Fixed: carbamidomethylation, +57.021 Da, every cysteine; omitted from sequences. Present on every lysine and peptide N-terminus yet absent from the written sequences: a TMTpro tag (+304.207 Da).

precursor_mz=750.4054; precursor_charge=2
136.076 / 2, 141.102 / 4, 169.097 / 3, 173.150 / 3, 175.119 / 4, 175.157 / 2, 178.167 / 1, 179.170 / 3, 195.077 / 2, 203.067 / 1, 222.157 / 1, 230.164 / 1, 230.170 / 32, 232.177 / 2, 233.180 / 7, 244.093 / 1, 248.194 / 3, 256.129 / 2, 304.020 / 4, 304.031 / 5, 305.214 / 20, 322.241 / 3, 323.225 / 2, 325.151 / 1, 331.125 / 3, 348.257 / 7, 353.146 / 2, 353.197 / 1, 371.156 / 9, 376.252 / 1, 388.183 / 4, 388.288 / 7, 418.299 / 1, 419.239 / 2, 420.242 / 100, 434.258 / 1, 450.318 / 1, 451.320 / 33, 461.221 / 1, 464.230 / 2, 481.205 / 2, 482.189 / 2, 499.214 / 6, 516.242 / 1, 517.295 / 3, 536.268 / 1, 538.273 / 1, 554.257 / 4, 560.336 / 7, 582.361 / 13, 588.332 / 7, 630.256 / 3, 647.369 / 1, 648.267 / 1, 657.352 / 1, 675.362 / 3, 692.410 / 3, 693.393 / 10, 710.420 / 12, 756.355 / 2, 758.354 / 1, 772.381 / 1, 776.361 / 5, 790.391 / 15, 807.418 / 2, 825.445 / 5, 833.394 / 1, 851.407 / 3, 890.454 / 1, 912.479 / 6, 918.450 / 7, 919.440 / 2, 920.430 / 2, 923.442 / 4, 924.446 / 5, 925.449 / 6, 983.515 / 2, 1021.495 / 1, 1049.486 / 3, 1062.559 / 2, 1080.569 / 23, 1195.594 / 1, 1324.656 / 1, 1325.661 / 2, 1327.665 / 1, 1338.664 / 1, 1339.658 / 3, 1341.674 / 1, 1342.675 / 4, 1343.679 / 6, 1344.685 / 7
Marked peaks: 451.320 y1 +K | 582.361 y2 +M | 710.420 y3 +Q | 825.445 y4 +D | 912.479 y5 +S | 983.515 y6 +A | 1080.569 y7 +P | 420.242 b1 +D | 517.295 b2 +P | 588.332 b3 +A | 675.362 b4 +S | 790.391 b5 +D | 918.450 b6 +Q | 1049.486 b7 +M | 692.410 y3-H2O | 693.393 y3-NH3 | 1062.559 y7-H2O | 657.352 b4-H2O | 772.381 b5-H2O | 560.336 a3 | 647.369 a4 | 890.454 a6 | 1021.495 a7 | 141.102 internal PA-CO | 169.097 internal PA | 203.067 internal SD | 244.093 internal DQ | 256.129 internal PAS | 331.125 internal SDQ | 371.156 internal PASD | 499.214 internal PASDQ | 630.256 internal PASDQM | 305.214 cleaved tag
Putative IDs:
* DPASDQMK - confident
Modifications: only the fixed ones
Mass error: +1.0 ppm
Explained intensity: 63%
Bond coverage: 7 of 7
Stretches of unproven order: none

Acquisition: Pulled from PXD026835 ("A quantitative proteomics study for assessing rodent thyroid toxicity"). Species: Rattus norvegicus. Sample conditions: strain: Wistar (RjHan:WI), male; material: liver; fraction: 1. Proteolysis was carried out with trypsin. Spectra were acquired by HCD fragmentation; the instrument was Q Exactive HF.